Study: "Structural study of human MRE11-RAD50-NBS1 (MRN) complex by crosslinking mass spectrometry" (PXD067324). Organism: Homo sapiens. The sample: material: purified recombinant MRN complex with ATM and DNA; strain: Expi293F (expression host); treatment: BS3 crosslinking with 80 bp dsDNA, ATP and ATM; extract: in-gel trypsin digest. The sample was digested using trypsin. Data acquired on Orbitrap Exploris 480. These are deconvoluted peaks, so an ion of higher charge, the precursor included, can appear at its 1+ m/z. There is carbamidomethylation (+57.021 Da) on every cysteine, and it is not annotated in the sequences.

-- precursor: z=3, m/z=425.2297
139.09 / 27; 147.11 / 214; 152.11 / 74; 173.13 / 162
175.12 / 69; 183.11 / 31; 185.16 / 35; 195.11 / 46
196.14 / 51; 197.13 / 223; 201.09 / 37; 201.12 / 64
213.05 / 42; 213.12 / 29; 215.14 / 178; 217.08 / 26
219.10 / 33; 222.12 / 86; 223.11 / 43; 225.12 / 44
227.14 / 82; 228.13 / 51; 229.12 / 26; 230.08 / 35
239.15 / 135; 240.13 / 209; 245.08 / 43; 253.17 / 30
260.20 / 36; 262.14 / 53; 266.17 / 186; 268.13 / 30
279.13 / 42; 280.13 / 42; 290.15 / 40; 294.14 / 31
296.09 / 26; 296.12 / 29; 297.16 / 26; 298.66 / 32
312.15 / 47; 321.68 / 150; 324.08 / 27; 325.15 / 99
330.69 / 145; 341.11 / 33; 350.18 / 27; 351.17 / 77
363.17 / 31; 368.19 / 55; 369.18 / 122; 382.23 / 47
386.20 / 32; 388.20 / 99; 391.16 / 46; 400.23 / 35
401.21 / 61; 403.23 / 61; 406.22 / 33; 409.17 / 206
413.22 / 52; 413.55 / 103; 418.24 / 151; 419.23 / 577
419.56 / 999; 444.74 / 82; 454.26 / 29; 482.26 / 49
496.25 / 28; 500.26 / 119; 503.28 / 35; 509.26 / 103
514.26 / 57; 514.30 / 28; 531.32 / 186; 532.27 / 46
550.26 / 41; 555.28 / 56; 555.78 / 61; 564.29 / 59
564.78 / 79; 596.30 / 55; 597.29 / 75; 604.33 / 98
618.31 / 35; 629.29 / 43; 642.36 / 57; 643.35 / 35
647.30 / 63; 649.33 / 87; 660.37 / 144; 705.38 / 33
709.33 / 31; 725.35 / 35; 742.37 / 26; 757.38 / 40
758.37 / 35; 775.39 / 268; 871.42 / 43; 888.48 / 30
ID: QKQ[Deamidated]IDEIRDK
Estimated probability: 99%
Calculated monoisotopic mass: 1272.6674 Da
Mass error: -0.1 ppm
Share of listed intensity explained: 61%
Bonds covered: 8 of 9
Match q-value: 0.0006
Organism: Homo sapiens
Residues whose order the peaks leave open: Q1-K2
Fragment ions: y1 at 147.11; int(ID-CO) at 201.12; int(DE-CO) at 217.08; int(ID) at 229.12; b2-H2O at 239.15; b2-NH3 at 240.13; int(DE) at 245.08; y2 at 262.14; y4++ at 266.17; b5-H2O++ at 298.66; y5-H2O++ at 321.68; y5++ at 330.69; b3-H2O at 368.19; b3-NH3 at 369.18; b3 at 386.20; y6++ at 388.20; y3-H2O at 400.23; y3-NH3 at 401.21; y3 at 418.24; prec-H2O+++ at 419.23; prec-NH3+++ at 419.56; y7++ at 444.74; b4-NH3 at 482.26; y8-H2O++ at 500.26; y8++ at 509.26; int(DEIR) at 514.26; y4-NH3 at 514.30; y4 at 531.32; b9-H2O++ at 555.28; b9-NH3++ at 555.78; b9++ at 564.29; b9++ isotope at 564.78; b5-H2O at 596.30; b5-NH3 at 597.29; y5-H2O at 642.36; y5 at 660.37; b6-H2O at 725.35; y6-H2O at 757.38; y6-NH3 at 758.37; y6 at 775.39; y7 at 888.48